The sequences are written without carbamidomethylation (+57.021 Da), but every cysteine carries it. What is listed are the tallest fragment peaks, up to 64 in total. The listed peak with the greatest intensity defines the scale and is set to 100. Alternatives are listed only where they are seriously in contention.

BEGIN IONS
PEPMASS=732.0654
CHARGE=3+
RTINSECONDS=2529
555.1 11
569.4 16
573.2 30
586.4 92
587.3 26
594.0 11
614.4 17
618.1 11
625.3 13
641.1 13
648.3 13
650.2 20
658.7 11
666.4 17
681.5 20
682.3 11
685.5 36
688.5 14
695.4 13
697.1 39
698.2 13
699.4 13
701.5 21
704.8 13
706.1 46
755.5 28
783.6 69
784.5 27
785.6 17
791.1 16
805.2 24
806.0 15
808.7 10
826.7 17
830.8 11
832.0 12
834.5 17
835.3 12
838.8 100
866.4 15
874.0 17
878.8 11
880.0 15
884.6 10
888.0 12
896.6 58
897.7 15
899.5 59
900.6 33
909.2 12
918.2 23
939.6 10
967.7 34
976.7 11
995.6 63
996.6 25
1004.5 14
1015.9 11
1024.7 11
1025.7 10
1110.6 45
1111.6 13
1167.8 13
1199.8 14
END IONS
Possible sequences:
* NRSNTPILVDGKDVVPEVNK | 0.99
Modifications: none
Precursor mass error: -0.4 ppm
Bond coverage: 13 of 19
Observed mass: 2193.174 Da
Order taken from the database: N1-T5, P6-I7, P16-E17
Fragment assignments:
b5 573.2
y5 586.4
y5 isotope 587.3
b12 2+ 648.3
y12 2+ 650.2
y6 685.5
b13-H2O 2+ 697.1
b13 2+ 706.1
b7 783.6
y7 784.5
y7 isotope 785.6
b15 2+ 805.2
b8 896.6
b8 isotope 897.7
y8 899.5
y8 isotope 900.6
b17 2+ 918.2
b18 2+ 967.7
b9 995.6
b9 isotope 996.6
b19 2+ 1024.7
b10 1110.6
b10 isotope 1111.6
b11 1167.8
y11 1199.8

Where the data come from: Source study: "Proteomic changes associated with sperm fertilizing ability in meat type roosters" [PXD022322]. The sample comes from Gallus gallus. Digestion enzyme: trypsin. Data acquired on LTQ Orbitrap Velos. Fragment tolerance: 0.5 m/z.